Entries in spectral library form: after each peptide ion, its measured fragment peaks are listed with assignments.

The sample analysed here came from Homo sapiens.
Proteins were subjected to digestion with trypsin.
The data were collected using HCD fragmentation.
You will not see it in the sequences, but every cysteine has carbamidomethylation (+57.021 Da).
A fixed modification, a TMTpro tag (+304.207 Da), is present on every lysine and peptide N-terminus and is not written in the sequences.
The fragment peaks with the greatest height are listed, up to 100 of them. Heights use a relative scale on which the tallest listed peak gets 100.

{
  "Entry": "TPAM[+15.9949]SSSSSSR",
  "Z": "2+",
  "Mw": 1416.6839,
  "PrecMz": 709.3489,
  "x": [141.102,158.092,175.071,175.119,227.842,230.170,245.124,252.134,262.151,305.213,332.155,349.183,361.196,362.235,378.266,388.251,406.261,419.188,436.214,444.183,506.220,523.246,574.349,610.277,655.335,663.837,668.344,677.348,687.334,697.310,700.341,701.836,705.278,752.315,823.351,920.404,922.420,930.422,948.434,1012.432,1049.482,1114.780,1121.521,1124.525,1174.544,1175.536,1177.561,1178.550,1191.558,1192.553,1193.555,1196.563,1197.567,1198.572,1255.552,1256.553,1257.553,1260.557,1262.568],
  "RelativeIntensity": [2,3,1,6,8,2,3,2,1,3,2,2,1,4,4,1,16,1,2,1,1,2,4,6,6,2,5,100,2,4,2,3,3,2,2,2,5,1,21,6,2,1,1,2,1,2,1,2,4,8,15,8,9,11,2,3,5,3,5],
  "annotation": ["","y1-NH3","","y1","","","y2-NH3","","y2","tag ion","y3-NH3","y3","","","a1","","b1","y4-NH3","y4","","y5-NH3","y5","b3","y6","","","","precursor-CH4SO^2","","y7","precursor-H2O^2","","","","","","","","y10-CH4SO","y10","","","","","","","","","","","","","","","","","","",""]
}
How sure: 0.99

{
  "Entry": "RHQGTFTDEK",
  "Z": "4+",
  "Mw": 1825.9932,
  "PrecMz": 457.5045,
  "x": [120.080,140.082,155.081,158.092,175.119,177.102,181.097,195.112,212.139,216.124,217.082,217.108,227.837,227.844,230.149,230.170,255.145,268.823,272.171,281.679,286.173,287.161,291.842,299.690,301.481,302.149,305.214,323.224,328.853,335.196,335.687,338.204,352.198,353.863,354.222,359.868,361.512,368.220,371.847,372.207,380.853,386.523,388.287,394.218,399.202,402.213,402.228,402.731,411.735,414.277,419.238,420.741,428.756,433.749,442.273,442.754,443.304,451.256,451.318,451.718,459.298,476.260,479.767,488.284,492.775,501.780,502.290,507.790,508.277,516.289,517.281,521.286,530.290,539.297,541.763,544.797,552.814,556.285,556.350,557.265,557.807,562.350,565.281,566.812,570.274,573.312,579.279,580.362,581.346,598.372,624.325,644.316,664.858,670.364,695.387,704.839,727.387,804.454,903.452,904.453],
  "RelativeIntensity": [23,5,15,5,10,1,1,1,6,2,3,2,2,6,2,2,27,6,14,3,1,4,3,4,2,5,7,2,4,2,6,2,1,2,2,1,10,4,2,2,2,3,2,3,1,2,2,41,2,3,5,2,4,4,2,9,1,1,17,4,2,29,2,2,9,4,6,3,11,7,3,19,25,4,6,1,2,4,2,11,3,3,2,2,20,100,12,5,2,4,11,2,1,2,1,2,2,2,1,2],
  "annotation": ["immonium F","","","","","","","","","","","","","","","","","","","y2-H2O^2","","","","b2^2","","","tag ion","","","","","","","","","","","","","","","","","","","","","","","","","","","b5-H2O^2","","b5^2","","","y1","","","","","","","","","","","b6^2","","","","","","","","","","","b7-H2O^2","y2-H2O","","b7^2","","","","y2","b2-NH3","b2","b8^2","","","","y3","","","","",""]
}
How sure: 0.98

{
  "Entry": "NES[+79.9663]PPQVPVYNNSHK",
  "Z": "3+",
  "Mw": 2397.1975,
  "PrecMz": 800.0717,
  "x": [136.075,167.081,169.133,175.119,197.128,212.139,225.098,226.118,227.842,230.170,233.180,250.118,278.113,294.693,305.214,309.164,323.171,323.224,325.187,326.175,334.687,335.178,338.209,343.192,343.693,357.690,360.190,388.287,394.244,395.231,406.215,414.730,419.256,420.241,422.239,443.738,451.319,452.251,456.248,470.245,474.233,505.781,519.780,520.304,533.783,548.298,568.770,575.346,588.377,599.310,617.320,623.330,631.335,631.843,635.330,670.384,675.409,681.878,686.379,714.372,715.296,761.737,767.412,767.746,773.417,773.751,784.371,789.451,793.933,794.394,812.368,828.451,833.947,842.459,842.960,886.466,903.494,911.492,939.483,957.492,968.573,969.573,1010.555,1037.459,1038.551,1049.530,1056.562,1066.557,1070.549,1073.556,1106.554,1107.556,1108.534,1136.527,1165.626,1176.597,1244.668,1245.654,1262.678,1523.776],
  "RelativeIntensity": [12,5,29,5,21,8,3,11,13,10,4,6,7,11,19,5,13,13,4,5,12,6,4,4,78,11,5,12,11,3,4,38,24,7,12,3,45,7,8,31,5,6,9,6,19,14,3,3,29,4,100,6,6,34,17,6,20,4,4,21,7,6,10,18,5,10,3,12,4,4,5,4,5,17,20,3,18,4,21,5,3,5,7,11,24,5,7,18,4,5,3,5,6,17,5,3,4,9,48,3],
  "annotation": ["immonium Y","","internal VP-CO","","internal VP","","internal SH","internal PQ","","","","internal YN-CO","internal YN","y2^2","tag ion","","internal PPQ","","internal PQV","","","","y3^2","","","","internal PVY","","","y4^2","","","b1","","internal PPQV","y5-NH3^2","y1","y5^2","","","internal PVYN","","","a2","y6^2","b2","","","y2","","b3-H3PO4","y8-NH3^2","","y8^2","","","y3","","","b4-H3PO4","b3","","precursor-H3PO4^3","precursor-H3PO4^3 13C","","","","y4","y11^2","precursor-NH3^3","","","y12-NH3^2","y12^2","y12^2 13C","y5-NH3","y5","","b6-H3PO4","","","","","b6","b7-H3PO4","y6-NH3","","y6","","","","","a7","b7","y7","","y8-H2O","y8-NH3","y8",""]
}
How sure: 0.99